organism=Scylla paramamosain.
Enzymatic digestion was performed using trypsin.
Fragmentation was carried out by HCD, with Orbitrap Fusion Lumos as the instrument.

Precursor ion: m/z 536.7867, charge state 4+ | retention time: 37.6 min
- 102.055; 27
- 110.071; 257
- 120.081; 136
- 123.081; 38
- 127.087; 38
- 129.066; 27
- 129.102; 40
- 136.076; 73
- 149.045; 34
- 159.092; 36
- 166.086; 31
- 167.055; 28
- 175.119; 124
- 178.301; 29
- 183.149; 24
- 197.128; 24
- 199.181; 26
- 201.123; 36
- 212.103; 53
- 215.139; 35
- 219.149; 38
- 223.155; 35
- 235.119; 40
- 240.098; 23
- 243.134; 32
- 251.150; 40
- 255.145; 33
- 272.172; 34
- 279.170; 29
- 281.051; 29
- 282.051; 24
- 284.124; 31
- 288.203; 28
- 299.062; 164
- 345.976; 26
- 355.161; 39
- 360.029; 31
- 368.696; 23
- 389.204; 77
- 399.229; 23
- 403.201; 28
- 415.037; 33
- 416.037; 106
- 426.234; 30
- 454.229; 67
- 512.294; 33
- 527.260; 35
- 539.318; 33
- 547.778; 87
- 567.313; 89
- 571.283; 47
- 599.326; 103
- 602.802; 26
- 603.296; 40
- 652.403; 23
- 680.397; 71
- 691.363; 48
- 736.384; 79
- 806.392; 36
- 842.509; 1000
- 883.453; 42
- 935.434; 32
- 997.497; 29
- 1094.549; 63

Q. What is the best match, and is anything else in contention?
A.
1) IPN(+0.98)AAVLLEQPNFHSHTVR (fairly high, 90%)

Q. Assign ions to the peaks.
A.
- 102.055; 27 E immonium
- 110.071; 257 H immonium
- 120.081; 136 F immonium
- 123.081; 38 ?
- 127.087; 38 ?
- 129.066; 27 ?
- 129.102; 40 ?
- 136.076; 73 ?
- 149.045; 34 ?
- 159.092; 36 ?
- 166.086; 31 ?
- 167.055; 28 ?
- 175.119; 124 y1
- 178.301; 29 ?
- 183.149; 24 a2
- 197.128; 24 ?
- 199.181; 26 ?
- 201.123; 36 ?
- 212.103; 53 ?
- 215.139; 35 ?
- 219.149; 38 ?
- 223.155; 35 ?
- 235.119; 40 ?
- 240.098; 23 ?
- 243.134; 32 ?
- 251.150; 40 ?
- 255.145; 33 ?
- 272.172; 34 ?
- 279.170; 29 ?
- 281.051; 29 ?
- 282.051; 24 ?
- 284.124; 31 internal PN(+0.98)A
- 288.203; 28 ?
- 299.062; 164 ?
- 345.976; 26 ?
- 355.161; 39 internal EQP
- 360.029; 31 ?
- 368.696; 23 y6++
- 389.204; 77 ?
- 399.229; 23 ?
- 403.201; 28 ?
- 415.037; 33 ?
- 416.037; 106 ?
- 426.234; 30 ?
- 454.229; 67 internal PN(+0.98)AAV
- 512.294; 33 y4
- 527.260; 35 ?
- 539.318; 33 a6
- 547.778; 87 y9++
- 567.313; 89 b6
- 571.283; 47 ?
- 599.326; 103 y5
- 602.802; 26 y10-H2O++
- 603.296; 40 y10-NH3++
- 652.403; 23 a7
- 680.397; 71 b7
- 691.363; 48 ?
- 736.384; 79 y6
- 806.392; 36 ?
- 842.509; 1000 ?
- 883.453; 42 y7
- 935.434; 32 ?
- 997.497; 29 y8
- 1094.549; 63 y9

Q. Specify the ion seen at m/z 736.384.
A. Ion: y6. m/z: 736.384. Corresponds to the last 6 residues (HSHTVR), charge 1+.

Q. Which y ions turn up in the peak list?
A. y1, y4, y5, y6, y7, y8 and y9.

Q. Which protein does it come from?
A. Tyrosinase copper-binding domain-containing protein (O3P69_004988, A0AAW0UDF1), residues 639 to 657; it is shared, with other genes numbering 1.

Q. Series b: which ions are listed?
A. b6 and b7.